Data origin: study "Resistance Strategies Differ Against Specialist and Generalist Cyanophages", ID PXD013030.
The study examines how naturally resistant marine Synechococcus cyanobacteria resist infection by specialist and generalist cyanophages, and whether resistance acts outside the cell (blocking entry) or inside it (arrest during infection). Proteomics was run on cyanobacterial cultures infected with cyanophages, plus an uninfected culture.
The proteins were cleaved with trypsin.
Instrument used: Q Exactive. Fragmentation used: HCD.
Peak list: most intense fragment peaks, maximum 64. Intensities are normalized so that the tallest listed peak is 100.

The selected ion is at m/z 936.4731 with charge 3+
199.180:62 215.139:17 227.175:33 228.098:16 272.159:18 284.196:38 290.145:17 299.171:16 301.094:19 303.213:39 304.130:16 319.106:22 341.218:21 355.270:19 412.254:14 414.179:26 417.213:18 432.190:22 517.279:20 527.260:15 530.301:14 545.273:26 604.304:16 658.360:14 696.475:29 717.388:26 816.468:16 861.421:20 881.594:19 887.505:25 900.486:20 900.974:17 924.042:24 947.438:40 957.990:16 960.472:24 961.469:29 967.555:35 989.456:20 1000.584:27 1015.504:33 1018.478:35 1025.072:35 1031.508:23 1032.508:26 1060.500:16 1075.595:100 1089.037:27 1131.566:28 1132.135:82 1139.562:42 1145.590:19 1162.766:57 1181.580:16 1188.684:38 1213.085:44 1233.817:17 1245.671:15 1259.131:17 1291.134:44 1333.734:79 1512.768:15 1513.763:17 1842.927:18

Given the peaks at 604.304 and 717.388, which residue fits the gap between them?
Measured gap 113.084 versus residue mass 113.084: a match to leucine or isoleucine (L/I).

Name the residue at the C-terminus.
Residue: arginine (R).

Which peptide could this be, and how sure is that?
IIGVM[+15.9949]TFDDGGEVDDKVIAVLADDKR
Confidence in the match: secure
Runners-up: -

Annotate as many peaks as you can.
mz,ion
199.180,a(2)
1291.134,y(24)^2
1213.085,y(22)^2
1139.562,y(21)^2
303.213,y(2)
284.196,b(3)
1015.504,y(19)^2
227.175,b(2)
1089.037,y(20)^2
1000.584,y(9)
717.388,y(6)
900.486,y(17)^2
417.213,int(IGVM[+15.9949])
1259.131,y(24)-64^2
957.990,y(18)^2
604.304,y(5)
304.130,int(GVM[+15.9949])
530.301,b(5)